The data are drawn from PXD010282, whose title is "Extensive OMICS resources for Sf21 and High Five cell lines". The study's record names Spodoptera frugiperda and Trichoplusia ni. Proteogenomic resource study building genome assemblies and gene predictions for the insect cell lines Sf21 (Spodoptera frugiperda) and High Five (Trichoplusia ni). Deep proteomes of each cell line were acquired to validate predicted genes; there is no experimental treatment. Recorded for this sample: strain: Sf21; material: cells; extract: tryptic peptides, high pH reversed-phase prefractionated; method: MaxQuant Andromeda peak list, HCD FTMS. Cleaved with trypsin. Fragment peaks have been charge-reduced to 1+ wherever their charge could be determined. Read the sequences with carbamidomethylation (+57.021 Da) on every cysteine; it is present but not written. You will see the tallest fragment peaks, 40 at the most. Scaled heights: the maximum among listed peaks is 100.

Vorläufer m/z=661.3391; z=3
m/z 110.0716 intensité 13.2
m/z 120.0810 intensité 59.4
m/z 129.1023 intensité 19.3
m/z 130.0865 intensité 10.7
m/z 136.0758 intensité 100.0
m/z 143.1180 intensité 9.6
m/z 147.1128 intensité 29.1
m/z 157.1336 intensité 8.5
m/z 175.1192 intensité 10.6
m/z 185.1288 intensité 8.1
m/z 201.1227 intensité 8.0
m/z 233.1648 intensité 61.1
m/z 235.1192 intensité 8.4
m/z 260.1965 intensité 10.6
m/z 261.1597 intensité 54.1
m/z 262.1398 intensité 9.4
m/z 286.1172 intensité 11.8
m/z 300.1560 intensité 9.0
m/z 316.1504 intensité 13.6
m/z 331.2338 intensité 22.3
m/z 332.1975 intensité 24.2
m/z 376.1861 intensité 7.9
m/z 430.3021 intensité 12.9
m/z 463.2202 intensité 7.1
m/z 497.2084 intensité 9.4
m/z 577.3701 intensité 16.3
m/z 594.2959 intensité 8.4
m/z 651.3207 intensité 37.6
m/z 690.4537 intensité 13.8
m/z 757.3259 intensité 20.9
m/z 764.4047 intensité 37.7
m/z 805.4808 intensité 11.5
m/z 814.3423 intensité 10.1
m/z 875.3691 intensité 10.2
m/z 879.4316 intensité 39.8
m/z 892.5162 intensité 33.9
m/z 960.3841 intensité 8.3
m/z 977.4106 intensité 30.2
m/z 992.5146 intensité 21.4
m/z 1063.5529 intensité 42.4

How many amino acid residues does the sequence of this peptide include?
Peptide length = 18 residues.

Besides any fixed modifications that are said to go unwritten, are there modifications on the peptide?
Nope.

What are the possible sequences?
YPHTSGNYGLSDLFVALK - near certain, 99%

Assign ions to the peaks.
y1 = 147.11; y2 = 260.20; y3 = 331.23; y4 = 430.30; y5 = 577.37; y6 = 690.45; y7 = 805.48; y8 = 892.52; b7 = 757.33; b9 = 977.41; y1-18 = 129.10; y1-17 = 130.09; b9-17 = 960.38; internal AL-28 = 157.13; internal AL = 185.13; internal LS = 201.12; internal LF-28 = 233.16; internal PH = 235.12; internal LF = 261.16; internal LSD = 316.15; internal DLF = 376.19; internal SDLF = 463.22; immonium H = 110.07; immonium F = 120.08; immonium Y = 136.08

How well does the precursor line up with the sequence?
Theoretical m/z 661.3388; mass error +0.5 ppm.

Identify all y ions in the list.
y1, y2, y3, y4, y5, y6, y7 and y8.

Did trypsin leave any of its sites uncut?
The peptide contains none.